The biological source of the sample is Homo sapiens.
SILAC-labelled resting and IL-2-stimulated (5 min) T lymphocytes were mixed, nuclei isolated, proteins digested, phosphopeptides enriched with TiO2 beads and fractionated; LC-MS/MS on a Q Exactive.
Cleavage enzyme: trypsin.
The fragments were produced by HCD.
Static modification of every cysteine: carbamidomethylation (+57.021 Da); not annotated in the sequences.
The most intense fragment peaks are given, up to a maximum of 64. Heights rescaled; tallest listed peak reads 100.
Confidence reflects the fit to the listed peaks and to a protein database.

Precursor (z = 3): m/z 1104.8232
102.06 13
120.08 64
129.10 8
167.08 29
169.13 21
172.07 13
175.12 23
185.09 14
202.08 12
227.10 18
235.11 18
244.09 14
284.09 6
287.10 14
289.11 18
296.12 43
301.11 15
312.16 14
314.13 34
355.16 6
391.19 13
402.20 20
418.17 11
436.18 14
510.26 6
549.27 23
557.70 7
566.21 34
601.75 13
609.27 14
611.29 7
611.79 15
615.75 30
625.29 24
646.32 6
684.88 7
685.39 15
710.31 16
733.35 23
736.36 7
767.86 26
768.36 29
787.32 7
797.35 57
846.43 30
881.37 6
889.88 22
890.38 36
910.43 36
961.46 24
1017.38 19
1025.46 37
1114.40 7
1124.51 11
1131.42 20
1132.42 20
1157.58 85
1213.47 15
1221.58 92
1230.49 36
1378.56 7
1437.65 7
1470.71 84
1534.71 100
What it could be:
- NGEENKDDDNVFSSNLPSEPVDISTAM(+15.99)SER (0.99)
Elemental formula: C134H210N38O58S
Mass error: +3.2 ppm
Protein match: Protein SON (SON, P18583)
Position in protein: 2201-2230
Organism: Homo sapiens
Labelled peaks: {"y14": 1534.71, "y11": 1221.58, "y11-CH4SO": 1157.58, "y14-CH4SO": 1470.71, "immonium F": 120.08, "y7": 797.35, "PSE-H2O internal": 296.12, "y9": 1025.46, "b11": 1230.49, "b16^2 iso1": 890.38, "y8": 910.43, "PSE internal": 314.13, "b10^2": 566.21, "y8-CH4SO": 846.43, "b11^2": 615.75, "PS-H2O internal": 167.08, "y14^2 iso1": 768.36, "y14^2": 767.86, "y9-CH4SO": 961.46, "PSEPVD internal": 625.29, "y7-CH4SO": 733.35, "y1": 175.12, "b16^2": 889.88, "b10 iso1": 1132.42, "b10": 1131.42, "SSNL internal": 402.20, "b9": 1017.38, "SSN internal": 289.11, "EP internal": 227.10, "FS internal": 235.11, "y6": 710.31, "b11-NH3": 1213.47, "b3": 301.11, "PS internal": 185.09, "y5": 609.27, "PVD internal": 312.16, "FSSN internal": 436.18, "EN internal": 244.09, "b2": 172.07, "immonium E": 102.06, "y3": 391.19, "SN internal": 202.08, "b10-NH3": 1114.40, "y11^2": 611.29, "b10-NH3^2": 557.70, "y13": 1437.65, "b7": 787.32, "b16-NH3^2": 881.37, "y6-CH4SO": 646.32, "PSEPV internal": 510.26, "b3-NH3": 284.09}